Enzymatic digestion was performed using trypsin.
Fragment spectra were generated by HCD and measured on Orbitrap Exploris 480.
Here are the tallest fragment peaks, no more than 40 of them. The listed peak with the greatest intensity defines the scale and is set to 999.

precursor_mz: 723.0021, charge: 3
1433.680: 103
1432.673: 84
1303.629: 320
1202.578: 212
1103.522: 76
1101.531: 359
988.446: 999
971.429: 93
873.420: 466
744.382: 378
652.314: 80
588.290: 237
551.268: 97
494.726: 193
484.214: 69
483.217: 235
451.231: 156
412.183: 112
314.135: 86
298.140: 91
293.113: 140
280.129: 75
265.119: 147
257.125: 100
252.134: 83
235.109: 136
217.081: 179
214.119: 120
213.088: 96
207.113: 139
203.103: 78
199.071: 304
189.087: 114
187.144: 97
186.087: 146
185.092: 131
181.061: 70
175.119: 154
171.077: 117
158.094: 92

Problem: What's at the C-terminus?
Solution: It is arginine (R).

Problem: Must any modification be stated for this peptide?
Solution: Yes. Present: deamidation on N12.

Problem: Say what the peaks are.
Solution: 158.094 (y1-NH3) | 175.119 (y1) | 185.092 (int TT-H2O) | 186.087 (int NA) | 189.087 (a2) | 199.071 (b2-H2O) | 203.103 (int TT) | 207.113 (int AY-CO) | 214.119 (int VN) | 217.081 (b2) | 235.109 (int AY) | 257.125 (int NAA) | 265.119 (int YE-CO) | 293.113 (int YE) | 298.140 (b3-H2O) | 412.183 (b4-H2O) | 451.231 (y3) | 483.217 (b5-H2O) | 494.726 (y8++) | 551.268 (y9++) | 588.290 (y4) | 652.314 (y11++) | 744.382 (y6) | 873.420 (y7) | 971.429 (y8-NH3) | 988.446 (y8) | 1101.531 (y9) | 1202.578 (y10) | 1303.629 (y11) | 1432.673 (y12) | 1433.680 (y12 isotope)

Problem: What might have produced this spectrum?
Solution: {"ESVNAAYETTLN(deam)EGVHFER": "99%"}

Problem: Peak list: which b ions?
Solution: b2.